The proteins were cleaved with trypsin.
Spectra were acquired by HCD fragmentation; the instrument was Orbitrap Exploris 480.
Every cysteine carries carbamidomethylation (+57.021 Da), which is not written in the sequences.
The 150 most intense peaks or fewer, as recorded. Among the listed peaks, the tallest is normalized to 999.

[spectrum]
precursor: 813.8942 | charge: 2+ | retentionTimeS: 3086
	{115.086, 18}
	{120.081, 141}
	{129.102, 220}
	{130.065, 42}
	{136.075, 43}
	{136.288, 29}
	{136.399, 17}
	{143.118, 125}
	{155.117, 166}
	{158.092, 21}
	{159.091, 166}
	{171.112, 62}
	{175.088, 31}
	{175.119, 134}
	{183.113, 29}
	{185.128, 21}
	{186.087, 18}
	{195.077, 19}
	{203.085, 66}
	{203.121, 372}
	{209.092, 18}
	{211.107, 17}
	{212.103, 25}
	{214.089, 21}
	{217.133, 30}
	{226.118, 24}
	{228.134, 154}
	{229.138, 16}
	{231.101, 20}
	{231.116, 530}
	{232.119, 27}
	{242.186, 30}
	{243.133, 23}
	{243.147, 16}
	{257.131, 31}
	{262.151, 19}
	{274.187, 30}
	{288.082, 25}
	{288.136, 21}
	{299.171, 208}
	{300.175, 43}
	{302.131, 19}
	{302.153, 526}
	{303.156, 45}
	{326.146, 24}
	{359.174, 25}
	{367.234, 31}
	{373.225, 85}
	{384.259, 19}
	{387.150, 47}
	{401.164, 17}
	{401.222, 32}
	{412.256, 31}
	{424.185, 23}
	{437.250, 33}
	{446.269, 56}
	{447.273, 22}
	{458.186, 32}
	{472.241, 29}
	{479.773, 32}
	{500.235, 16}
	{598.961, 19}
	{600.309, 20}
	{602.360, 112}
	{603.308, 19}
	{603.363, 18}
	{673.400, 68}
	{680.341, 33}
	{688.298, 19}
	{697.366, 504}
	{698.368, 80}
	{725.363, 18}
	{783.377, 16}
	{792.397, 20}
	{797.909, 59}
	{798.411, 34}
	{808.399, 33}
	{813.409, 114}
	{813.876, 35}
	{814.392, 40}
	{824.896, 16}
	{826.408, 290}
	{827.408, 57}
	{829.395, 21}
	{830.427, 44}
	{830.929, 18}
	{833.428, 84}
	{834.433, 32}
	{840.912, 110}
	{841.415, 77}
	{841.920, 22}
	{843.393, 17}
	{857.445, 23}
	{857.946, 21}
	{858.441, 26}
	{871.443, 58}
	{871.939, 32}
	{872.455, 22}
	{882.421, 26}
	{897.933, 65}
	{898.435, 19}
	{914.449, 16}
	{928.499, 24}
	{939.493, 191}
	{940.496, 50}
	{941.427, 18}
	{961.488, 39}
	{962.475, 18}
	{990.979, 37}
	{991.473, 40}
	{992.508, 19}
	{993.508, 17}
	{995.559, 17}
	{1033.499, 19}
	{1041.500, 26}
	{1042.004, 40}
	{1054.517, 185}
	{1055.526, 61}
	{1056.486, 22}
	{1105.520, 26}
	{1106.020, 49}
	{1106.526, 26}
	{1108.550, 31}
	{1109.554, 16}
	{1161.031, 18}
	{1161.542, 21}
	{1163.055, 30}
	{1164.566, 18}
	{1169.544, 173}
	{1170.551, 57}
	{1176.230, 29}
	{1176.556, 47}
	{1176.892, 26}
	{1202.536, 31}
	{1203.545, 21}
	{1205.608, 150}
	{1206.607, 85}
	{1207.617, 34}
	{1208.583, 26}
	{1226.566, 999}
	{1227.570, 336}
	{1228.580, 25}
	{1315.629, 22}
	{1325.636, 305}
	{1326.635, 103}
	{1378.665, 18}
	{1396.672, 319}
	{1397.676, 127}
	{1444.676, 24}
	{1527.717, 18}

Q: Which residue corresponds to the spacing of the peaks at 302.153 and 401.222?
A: The gap is 99.069, which matches valine (V), residue mass 99.068.

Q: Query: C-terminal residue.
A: The residue is arginine (R).

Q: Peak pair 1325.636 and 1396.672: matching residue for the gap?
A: The gap is 71.036, which matches alanine (A), residue mass 71.037.

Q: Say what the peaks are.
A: 136.075 Imm-Y; 143.118 int(AV-CO); 158.092 y1-NH3; 171.112 int(AV); 175.088 int(MA-CO); 175.119 y1; 203.085 int(MA); 203.121 a2; 228.134 int(AVG); 229.138 int(AVG) isotope; 231.116 b2; 232.119 b2 isotope; 243.133 int(IE); 274.187 y2; 288.082 int(GDD); 302.153 b3; 303.156 b3 isotope; 359.174 int(MAVG); 373.225 a4; 387.150 int(VGDD); 401.164 int(GDDI); 401.222 b4; 424.185 int(PYY); 437.250 y3; 600.309 y4; 680.341 y5-NH3; 688.298 b7; 697.366 y5; 698.368 y5 isotope; 808.399 y6-H2O; 826.408 y6; 827.408 y6 isotope; 939.493 y7; 940.496 y7 isotope; 1054.517 y8; 1055.526 y8 isotope; 1169.544 y9; 1170.551 y9 isotope; 1226.566 y10; 1227.570 y10 isotope; 1228.580 y10 2nd isotope; 1325.636 y11; 1326.635 y11 isotope; 1378.665 y12-H2O; 1396.672 y12; 1397.676 y12 isotope; 1527.717 y13

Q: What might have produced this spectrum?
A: VMAVGDDIEPYYVR
Confidence: 99%

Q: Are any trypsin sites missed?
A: Zero missed sites.

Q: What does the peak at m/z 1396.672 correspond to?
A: That's y12 at m/z 1396.672, in other words the last 12 residues (AVGDDIEPYYVR), charge 1+.

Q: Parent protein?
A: Putative Kunitz trypsin protease inhibitor (KTI-3, B1ACD3, Glycine max), residues 183 to 196.